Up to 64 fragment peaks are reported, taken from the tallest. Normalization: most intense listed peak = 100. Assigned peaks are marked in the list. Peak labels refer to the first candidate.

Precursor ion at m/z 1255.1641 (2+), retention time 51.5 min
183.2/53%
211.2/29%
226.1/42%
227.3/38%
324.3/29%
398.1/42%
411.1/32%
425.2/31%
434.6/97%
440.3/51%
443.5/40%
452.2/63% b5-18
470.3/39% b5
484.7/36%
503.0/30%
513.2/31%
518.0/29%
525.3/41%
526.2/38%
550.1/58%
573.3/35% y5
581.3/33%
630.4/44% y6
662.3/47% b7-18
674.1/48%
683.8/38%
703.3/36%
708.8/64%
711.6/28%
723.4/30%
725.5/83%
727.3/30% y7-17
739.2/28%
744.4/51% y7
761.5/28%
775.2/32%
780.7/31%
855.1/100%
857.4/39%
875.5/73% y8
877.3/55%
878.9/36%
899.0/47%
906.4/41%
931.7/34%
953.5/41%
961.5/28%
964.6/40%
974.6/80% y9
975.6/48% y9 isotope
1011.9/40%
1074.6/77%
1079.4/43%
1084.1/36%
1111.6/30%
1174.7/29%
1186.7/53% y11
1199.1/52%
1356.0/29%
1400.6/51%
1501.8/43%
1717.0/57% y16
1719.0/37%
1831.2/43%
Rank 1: EPVGSPILDTTNVLVVMNGPSLEK
Match probability: 90%
Could also be: none in contention
Error: -0.4 ppm; Intensity explained: 22%; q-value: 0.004; Protein's organism: Ruminiclostridium cellulolyticum; Measured neutral mass: 2508.314 Da

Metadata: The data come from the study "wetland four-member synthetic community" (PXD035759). The sample: organism: Ruminiclostridium cellulolyticum + Desulfovibrio vulgaris + Methanospirillum hungatei + Methanosaeta concilii; strain: H10 + Hildenborough + JF-1 + GP6; material: cells (quad-culture cell pellet); medium: modified VM medium with 10 g/L cellulose. Digest: trypsin. The spectra come from LTQ Orbitrap Elite, and fragmentation was by HCD. Low-resolution MS/MS; allow 0.5 m/z on fragment masses.